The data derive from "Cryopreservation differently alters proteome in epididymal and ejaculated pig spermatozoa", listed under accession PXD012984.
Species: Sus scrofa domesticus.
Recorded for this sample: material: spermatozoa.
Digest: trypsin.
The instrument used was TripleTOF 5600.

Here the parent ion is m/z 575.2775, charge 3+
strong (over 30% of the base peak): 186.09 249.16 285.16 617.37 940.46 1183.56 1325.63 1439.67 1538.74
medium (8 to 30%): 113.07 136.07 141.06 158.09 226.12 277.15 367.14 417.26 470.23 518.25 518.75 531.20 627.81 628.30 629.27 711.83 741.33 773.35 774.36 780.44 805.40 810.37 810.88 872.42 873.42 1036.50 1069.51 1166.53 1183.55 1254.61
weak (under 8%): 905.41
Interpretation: NAVNAANEC[Carbamidomethyl]YSINKR
Probability: 99%
PTMs: carbamidomethylation on C9
Elemental formula: C70H114N24O25S
Precursor error: -0.1 ppm
Matched intensity: 65%
Bonds covered: 11 of 14
Fragment assignments:
136.07: immonium Y
158.09: a2
186.09: b2
285.16: b3
417.26: y3
470.23: b5
617.37: y5
627.81: y10++
711.83: y12-NH3++
780.44: y6
805.40: y14++
940.46: y7
1069.51: y8
1166.53: y9-NH3
1183.56: y9
1254.61: y10
1325.63: y11
1439.67: y12
1538.74: y13